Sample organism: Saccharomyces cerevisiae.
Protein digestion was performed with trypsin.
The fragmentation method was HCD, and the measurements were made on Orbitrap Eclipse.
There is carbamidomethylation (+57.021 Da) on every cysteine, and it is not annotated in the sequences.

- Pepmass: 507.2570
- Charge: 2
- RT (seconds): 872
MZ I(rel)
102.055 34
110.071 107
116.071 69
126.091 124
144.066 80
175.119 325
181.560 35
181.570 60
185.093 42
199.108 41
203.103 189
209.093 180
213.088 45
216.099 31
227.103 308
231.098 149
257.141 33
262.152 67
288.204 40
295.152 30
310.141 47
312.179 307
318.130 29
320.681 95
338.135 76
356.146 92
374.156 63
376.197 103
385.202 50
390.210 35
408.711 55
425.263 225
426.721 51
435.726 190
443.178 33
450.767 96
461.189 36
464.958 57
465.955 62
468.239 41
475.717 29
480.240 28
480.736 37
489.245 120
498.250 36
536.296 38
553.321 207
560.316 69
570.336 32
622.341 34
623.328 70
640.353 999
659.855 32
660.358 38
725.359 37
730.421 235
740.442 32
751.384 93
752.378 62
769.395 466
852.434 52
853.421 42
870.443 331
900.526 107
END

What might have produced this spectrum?
[Acetyl]-TTESQLHR
Confidence: 85%
Other candidates: none of these (15%)

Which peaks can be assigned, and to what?
640.353 [y5] | 769.395 [y6] | 870.443 [y7] | 175.119 [y1] | 227.103 [b2-18] | 312.179 [y2] | 425.263 [y3] | 553.321 [y4] | 435.726 [y7^2+] | 203.103 [TE-28 internal] | 231.098 [TE internal] | 110.071 [Imm-H] | 376.197 [y6-18^2+] | 320.681 [y5^2+] | 751.384 [y6-18] | 356.146 [b3-18] | 144.066 [b1] | 623.328 [y5-17] | 116.071 [a1] | 374.156 [b3] | 852.434 [y7-18] | 426.721 [y7-18^2+] | 385.202 [y6^2+] | 213.088 [TE-18 internal] | 853.421 [y7-17] | 536.296 [y4-17] | 498.250 [precursor-18^2+] | 461.189 [b4] | 622.341 [y5-18] | 102.055 [Imm-E] | 443.178 [b4-18] | 216.099 [SQ internal] | 295.152 [y2-17] | 318.130 [TES internal]

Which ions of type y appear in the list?
y1, y2, y3, y4, y5, y6 and y7.